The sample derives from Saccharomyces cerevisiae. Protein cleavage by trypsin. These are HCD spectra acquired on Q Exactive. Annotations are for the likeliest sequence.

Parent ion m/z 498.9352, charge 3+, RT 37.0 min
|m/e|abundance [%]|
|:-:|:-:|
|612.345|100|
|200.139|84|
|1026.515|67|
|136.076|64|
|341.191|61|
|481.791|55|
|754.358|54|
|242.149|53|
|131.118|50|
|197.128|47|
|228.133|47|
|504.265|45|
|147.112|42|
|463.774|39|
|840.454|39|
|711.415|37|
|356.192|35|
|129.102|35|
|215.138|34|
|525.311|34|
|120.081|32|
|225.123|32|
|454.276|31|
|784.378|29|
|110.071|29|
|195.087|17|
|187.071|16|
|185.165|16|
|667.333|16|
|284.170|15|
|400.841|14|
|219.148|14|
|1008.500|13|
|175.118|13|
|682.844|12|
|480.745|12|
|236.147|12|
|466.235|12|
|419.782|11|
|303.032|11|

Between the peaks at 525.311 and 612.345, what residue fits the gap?
Gap of 87.034 observed, consistent with residue mass 87.032 for serine (S).

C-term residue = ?
The residue is lysine (K).

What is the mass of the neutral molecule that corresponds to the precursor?
Neutral mass: 1493.784 Da; formula: (m/z − 1.00728) × 3.

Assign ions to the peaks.
147.112 -> y1 +K | 284.170 -> y2 +H | 341.191 -> y3 +G | 454.276 -> y4 +I | 525.311 -> y5 +A | 612.345 -> y6 +S | 711.415 -> y7 +V | 840.454 -> y8 +E | 1026.515 -> y10 +GE | 242.149 -> b2 +IQ | 356.192 -> b3 +N | 784.378 -> b7 | 129.102 -> y1-H2O | 1008.500 -> y10-H2O | 682.844 -> y13-NH3++ | 225.123 -> b2-NH3 | 187.071 -> GE internal | 195.087 -> GH internal | 200.139 -> NL-CO internal | 228.133 -> NL internal | 110.071 -> immonium H

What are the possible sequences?
IQNLGEEVSAIGHK (99%)

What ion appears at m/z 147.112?
The signal at m/z 147.112 corresponds to y1, namely the last residue (K), charge 1+.

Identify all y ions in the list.
y1, y2, y3, y4, y5, y6, y7, y8 and y10.

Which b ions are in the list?
b2, b3 and b7.

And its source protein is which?
Maintenance of telomere capping protein 5 (MTC5, Q03897), residues 427 to 440.